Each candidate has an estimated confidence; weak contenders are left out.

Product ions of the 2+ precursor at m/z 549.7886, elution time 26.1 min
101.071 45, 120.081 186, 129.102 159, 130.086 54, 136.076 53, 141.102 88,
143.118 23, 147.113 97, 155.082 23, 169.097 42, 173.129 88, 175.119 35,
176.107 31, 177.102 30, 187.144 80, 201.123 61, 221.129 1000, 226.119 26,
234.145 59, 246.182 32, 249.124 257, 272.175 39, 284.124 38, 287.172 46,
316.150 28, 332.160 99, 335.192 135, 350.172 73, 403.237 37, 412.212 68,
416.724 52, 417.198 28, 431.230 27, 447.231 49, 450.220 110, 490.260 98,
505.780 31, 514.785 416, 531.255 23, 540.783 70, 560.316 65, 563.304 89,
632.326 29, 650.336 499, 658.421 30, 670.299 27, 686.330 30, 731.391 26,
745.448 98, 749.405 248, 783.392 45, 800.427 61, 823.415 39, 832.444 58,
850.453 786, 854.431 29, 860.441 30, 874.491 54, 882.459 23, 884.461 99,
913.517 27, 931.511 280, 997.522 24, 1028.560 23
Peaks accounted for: 120.08 imm(F); 129.10 y1-H2O; 130.09 y1-NH3; 147.11 y1; 173.13 TV-CO internal; 201.12 TV internal; 221.13 a2; 234.15 y2; 249.12 b2; 316.15 SLD internal; 332.16 b3-H2O; 335.19 y3; 350.17 b3; 416.72 y8-H2O²⁺; 417.20 SLDT internal; 431.23 b4-H2O; 450.22 y4; 490.26 y9-H2O²⁺; 540.78 p-H2O²⁺; 563.30 y5; 632.33 y6-H2O; 650.34 y6; 731.39 y7-H2O; 749.41 y7; 832.44 y8-H2O; 850.45 y8; 997.52 y9
ID: TFTVSLDTSK
ID confidence: 99%
Theoretical neutral mass: 1097.5605 Da
Intensity explained: 67%
Cleavages seen: 9 of 9
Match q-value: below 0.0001
Protein match: Indole-3-glycerol phosphate synthase (trpC, F0RA53)
Location: 192-201
Neutral mass: 1097.563 Da

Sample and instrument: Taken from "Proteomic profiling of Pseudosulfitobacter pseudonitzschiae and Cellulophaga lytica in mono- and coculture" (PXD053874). Species in the dataset: Cellulophaga lytica and Pseudosulfitobacter pseudonitzschiae. Recorded for this sample: material: cells from agar colonies; medium: RMAR agar (1.2% agar). Proteins were proteolysed with trypsin. Fragmentation was carried out by HCD, with Orbitrap Exploris 480 as the instrument.